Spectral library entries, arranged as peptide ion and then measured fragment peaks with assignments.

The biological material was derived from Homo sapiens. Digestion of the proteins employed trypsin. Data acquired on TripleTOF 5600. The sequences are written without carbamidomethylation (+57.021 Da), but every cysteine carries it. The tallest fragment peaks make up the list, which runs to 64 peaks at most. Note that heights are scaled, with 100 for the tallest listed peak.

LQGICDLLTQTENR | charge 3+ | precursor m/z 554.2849
* 1231.589 -> 17 [y10-H2O],
* 1134.643 -> 18,
* 1071.542 -> 14 [y9-H2O],
* 1047.581 -> 15,
* 913.494 -> 24 [b8],
* 885.511 -> 25,
* 861.458 -> 28,
* 861.434 -> 18 [y7],
* 843.456 -> 21,
* 800.422 -> 31,
* 800.385 -> 55 [b7],
* 783.380 -> 19 [b7-NH3],
* 772.405 -> 36 [a7],
* 756.463 -> 40,
* 748.362 -> 100 [y6],
* 748.336 -> 49,
* 744.444 -> 17,
* 730.350 -> 34 [y6-H2O],
* 701.352 -> 15 [y12-H2O++],
* 699.285 -> 23,
* 687.318 -> 48 [b6],
* 687.299 -> 29,
* 669.321 -> 14,
* 669.284 -> 29,
* 647.326 -> 45,
* 647.305 -> 17 [y5],
* 647.288 -> 14,
* 641.330 -> 13,
* 641.289 -> 17,
* 633.655 -> 15,
* 630.299 -> 25 [y5-NH3],
* 623.309 -> 17,
* 616.833 -> 32,
* 616.350 -> 17,
* 596.308 -> 14,
* 586.361 -> 32,
* 559.258 -> 22,
* 557.194 -> 15,
* 548.281 -> 15 [parent-H2O+++],
* 519.257 -> 92 [y4],
* 482.269 -> 15,
* 439.246 -> 14,
* 418.225 -> 15,
* 418.208 -> 28 [y3],
* 389.149 -> 18 [internal ICD],
* 384.266 -> 21,
* 298.166 -> 15,
* 289.180 -> 15,
* 289.159 -> 14 [y2],
* 276.067 -> 32,
* 272.175 -> 31,
* 270.158 -> 14,
* 255.155 -> 20,
* 242.154 -> 26 [b2],
* 197.126 -> 15,
* 159.093 -> 18,
* 136.075 -> 17,
* 131.118 -> 14,
* 129.104 -> 18,
* 86.097 -> 54 [imm. L/I]
Match confidence: very high, 99%